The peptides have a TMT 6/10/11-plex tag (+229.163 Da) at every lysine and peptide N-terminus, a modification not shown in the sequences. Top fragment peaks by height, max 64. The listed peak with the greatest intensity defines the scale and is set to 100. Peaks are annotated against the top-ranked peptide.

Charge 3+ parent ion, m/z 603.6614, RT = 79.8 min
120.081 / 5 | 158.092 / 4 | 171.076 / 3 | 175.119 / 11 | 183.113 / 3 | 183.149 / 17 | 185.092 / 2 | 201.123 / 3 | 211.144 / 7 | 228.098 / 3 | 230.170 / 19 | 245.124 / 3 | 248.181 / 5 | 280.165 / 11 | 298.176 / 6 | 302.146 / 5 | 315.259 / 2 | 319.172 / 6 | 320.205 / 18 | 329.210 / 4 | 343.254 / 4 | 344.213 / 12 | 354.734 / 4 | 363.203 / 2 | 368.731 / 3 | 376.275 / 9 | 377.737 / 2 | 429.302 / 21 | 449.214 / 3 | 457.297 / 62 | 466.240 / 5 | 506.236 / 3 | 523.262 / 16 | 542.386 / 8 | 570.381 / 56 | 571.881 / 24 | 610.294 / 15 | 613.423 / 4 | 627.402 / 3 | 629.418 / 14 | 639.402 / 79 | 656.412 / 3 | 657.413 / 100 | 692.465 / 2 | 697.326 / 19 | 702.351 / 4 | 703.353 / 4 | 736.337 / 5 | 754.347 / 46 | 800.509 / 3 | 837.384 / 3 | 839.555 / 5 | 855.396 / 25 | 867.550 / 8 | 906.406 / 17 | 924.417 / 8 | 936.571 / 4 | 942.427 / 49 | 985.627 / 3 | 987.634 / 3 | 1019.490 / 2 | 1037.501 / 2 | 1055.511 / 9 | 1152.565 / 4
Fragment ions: 175.119: y1 | 319.172: y3 | 466.240: y4 | 523.262: y5 | 610.294: y6 | 697.326: y7 | 754.347: y8 | 855.396: y9 | 942.427: y10 | 1055.511: y11 | 1152.565: y12 | 344.213: b2 | 457.297: b3 | 570.381: b4 | 657.413: b5 | 867.550: b7 | 158.092: y1-NH3 | 245.124: y2-NH3 | 302.146: y3-NH3 | 449.214: y4-NH3 | 506.236: y5-NH3 | 736.337: y8-H2O | 837.384: y9-H2O | 924.417: y10-H2O | 1037.501: y11-H2O | 639.402: b5-H2O | 936.571: b8-H2O | 429.302: a3 | 542.386: a4 | 629.418: a5 | 839.555: a7 | 183.113: internal LS-H2O | 183.149: internal PL-CO | 185.092: internal SP | 201.123: internal LS | 211.144: internal PL | 280.165: internal LSP-H2O | 298.176: internal LSP | 120.081: imm F | 230.170: intact tag
Assignment: GGILSPLSTGSSGFGSR - very high
Chemical formula: C75[13C]4H130N21[15N]O26
Calculated monoisotopic mass: 1807.9631 Da
Bond coverage: 14 of 16
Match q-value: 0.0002
Protein's organism: Drosophila melanogaster
Neutral mass: 1807.962 Da

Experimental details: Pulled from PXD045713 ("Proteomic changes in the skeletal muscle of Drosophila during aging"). The biological source of the sample is Drosophila melanogaster. Sample conditions: run type: fraction series; strain: w1118; material: thorax (skeletal muscle), male; mixed conditions: age 1 week and 8 weeks; fraction: 8. The peptides result from digestion with trypsin. Which instrument and fragmentation? Orbitrap Fusion and HCD.